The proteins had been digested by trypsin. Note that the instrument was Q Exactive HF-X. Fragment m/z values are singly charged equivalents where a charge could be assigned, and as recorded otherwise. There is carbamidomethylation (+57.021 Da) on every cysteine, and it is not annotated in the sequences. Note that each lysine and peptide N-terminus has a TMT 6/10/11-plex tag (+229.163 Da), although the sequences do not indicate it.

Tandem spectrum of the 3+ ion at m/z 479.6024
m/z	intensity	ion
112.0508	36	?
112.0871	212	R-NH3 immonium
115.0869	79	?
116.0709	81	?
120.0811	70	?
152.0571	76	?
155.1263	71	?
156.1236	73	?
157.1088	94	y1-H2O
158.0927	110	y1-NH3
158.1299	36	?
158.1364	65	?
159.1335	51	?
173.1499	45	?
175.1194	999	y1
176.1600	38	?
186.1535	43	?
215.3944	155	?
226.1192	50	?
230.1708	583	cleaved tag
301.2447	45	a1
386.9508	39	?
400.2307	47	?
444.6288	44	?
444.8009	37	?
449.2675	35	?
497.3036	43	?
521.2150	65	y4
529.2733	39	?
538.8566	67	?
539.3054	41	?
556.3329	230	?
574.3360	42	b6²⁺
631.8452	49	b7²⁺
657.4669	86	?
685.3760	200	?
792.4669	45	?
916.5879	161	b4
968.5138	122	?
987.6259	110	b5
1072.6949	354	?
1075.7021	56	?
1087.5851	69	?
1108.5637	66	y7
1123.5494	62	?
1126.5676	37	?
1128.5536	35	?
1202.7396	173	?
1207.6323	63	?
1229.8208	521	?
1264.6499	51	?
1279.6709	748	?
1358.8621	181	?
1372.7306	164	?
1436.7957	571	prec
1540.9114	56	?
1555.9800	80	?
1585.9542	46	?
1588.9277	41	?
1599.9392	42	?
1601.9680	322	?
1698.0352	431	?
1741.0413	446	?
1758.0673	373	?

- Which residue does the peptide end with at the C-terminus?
  R, that is, arginine.

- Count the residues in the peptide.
  Its length is 8 residues.

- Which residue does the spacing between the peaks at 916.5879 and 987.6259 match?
  Gap: 71.0380 | Match: alanine (A) | Residue mass: 71.0371

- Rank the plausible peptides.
  VKTEACDR
Probability: 0.95
Alternatives: none in contention

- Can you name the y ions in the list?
  y1, y4 and y7.

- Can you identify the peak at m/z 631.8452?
  Assignment for m/z 631.8452: b7²⁺, i.e. the first 7 residues (VKTEACD), charge 2+.

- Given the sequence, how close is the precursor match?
  The calculated m/z is 479.6026, so the error is -0.4 ppm.

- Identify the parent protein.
  GTP-binding protein 4 (GTPBP4, Q9BZE4), residues 331 to 338.